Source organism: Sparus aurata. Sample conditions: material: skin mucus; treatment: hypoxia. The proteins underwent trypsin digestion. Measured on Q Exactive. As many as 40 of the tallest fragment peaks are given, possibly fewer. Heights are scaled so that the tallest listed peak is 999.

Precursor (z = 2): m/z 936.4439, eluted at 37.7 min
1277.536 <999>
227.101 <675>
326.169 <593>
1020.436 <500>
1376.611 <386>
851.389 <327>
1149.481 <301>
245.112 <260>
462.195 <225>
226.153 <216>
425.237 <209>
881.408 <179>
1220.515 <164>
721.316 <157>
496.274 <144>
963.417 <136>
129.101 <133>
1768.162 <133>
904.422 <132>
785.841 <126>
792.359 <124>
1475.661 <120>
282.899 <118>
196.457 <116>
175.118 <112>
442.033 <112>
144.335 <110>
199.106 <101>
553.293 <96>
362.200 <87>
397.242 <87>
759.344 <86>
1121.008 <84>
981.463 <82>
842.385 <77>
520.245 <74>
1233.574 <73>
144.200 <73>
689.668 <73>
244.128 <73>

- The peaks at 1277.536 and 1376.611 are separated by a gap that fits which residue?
  The distance between the peaks is 99.075, which fits the residue mass of valine (V), 99.068.

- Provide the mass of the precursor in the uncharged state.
  Take the m/z, subtract 1.00728, multiply what remains by 2, and you get 1870.873 Da.

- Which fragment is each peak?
  y1	175.118
y6	520.245
y8	721.316
y9	792.359
y11	963.417
y12	1020.436
y13	1149.481
y14	1220.515
y15	1277.536
y16	1376.611
y17	1475.661
y19^2	851.389
b5	496.274
y19-18^2	842.385
internal-PE-28	199.106
internal-PE	227.101
internal-VPE	326.169
internal-VPEV	425.237
internal-PEVVGA	553.293

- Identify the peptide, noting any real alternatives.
  AVPEVVGAEGGNANSSSGGGR (prob. 0.99)

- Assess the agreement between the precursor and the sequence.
  By calculation the m/z is 936.4457, which means an error of -2.0 ppm.

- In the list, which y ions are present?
  y1, y6, y8, y9, y11, y12, y13, y14, y15, y16, y17 and y19.

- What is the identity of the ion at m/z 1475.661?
  The signal at m/z 1475.661 is annotated y17: the last 17 residues (VVGAEGGNANSSSGGGR), charge 1+.

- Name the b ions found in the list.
  b5.